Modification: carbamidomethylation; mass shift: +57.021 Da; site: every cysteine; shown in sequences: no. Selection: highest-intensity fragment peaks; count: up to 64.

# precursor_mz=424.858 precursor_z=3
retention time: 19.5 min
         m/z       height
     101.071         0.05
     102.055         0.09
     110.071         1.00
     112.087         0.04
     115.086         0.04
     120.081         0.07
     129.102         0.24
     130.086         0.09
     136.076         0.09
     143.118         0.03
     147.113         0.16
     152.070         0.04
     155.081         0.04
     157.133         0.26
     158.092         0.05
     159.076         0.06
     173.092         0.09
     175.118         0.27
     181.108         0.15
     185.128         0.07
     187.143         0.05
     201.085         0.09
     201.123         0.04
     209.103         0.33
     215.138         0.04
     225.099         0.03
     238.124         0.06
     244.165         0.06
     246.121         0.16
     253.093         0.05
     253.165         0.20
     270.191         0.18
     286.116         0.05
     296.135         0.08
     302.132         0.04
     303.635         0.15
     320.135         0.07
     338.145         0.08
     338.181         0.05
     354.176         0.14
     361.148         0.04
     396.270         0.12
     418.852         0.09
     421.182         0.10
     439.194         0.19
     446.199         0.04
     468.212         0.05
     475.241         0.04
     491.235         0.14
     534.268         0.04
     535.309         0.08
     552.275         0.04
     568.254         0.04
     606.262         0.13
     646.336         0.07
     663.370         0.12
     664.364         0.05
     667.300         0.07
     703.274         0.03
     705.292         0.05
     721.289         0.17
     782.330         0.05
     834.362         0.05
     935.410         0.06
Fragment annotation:
110.071	imm H
209.103	b2
175.118	y1
439.194	b4
721.289	y5
246.121	y3(2+)
181.108	a2
303.635	y4(2+)
491.235	y3
606.262	y4
421.182	b4-H2O
173.092	internal AE-CO
102.055	imm E
418.852	precursor-H2O(3+)
201.085	internal AE
136.076	imm Y
338.145	b3
320.135	b3-H2O
667.300	b6
338.181	y2
187.143	internal TL-CO
782.330	b7
468.212	y7(2+)
158.092	y1-NH3
552.275	b5
568.254	y9(2+)
302.132	internal AET
534.268	b5-H2O
112.087	imm R-NH3
361.148	y5(2+)
215.138	internal TL
703.274	y5-H2O
Possible identities: {"HAETLDDH[+15.9949]YR": "moderate"}

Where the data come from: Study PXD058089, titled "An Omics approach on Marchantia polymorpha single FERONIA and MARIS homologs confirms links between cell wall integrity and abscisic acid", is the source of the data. The biological material was derived from Marchantia polymorpha. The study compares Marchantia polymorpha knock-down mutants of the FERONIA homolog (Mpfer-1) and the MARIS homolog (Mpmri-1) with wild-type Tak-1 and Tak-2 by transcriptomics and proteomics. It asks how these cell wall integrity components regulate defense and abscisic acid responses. Sample details: run type: fraction series; material: thallus with rhizoids; pooled conditions: Tak-1, Tak-2, Mpfer-1, Mpmri-1; extract: strong cation exchange fractionation; fraction: SCX fraction 8. Proteolysis: trypsin. Tandem mass spectra were obtained on Q Exactive Plus by means of HCD fragmentation.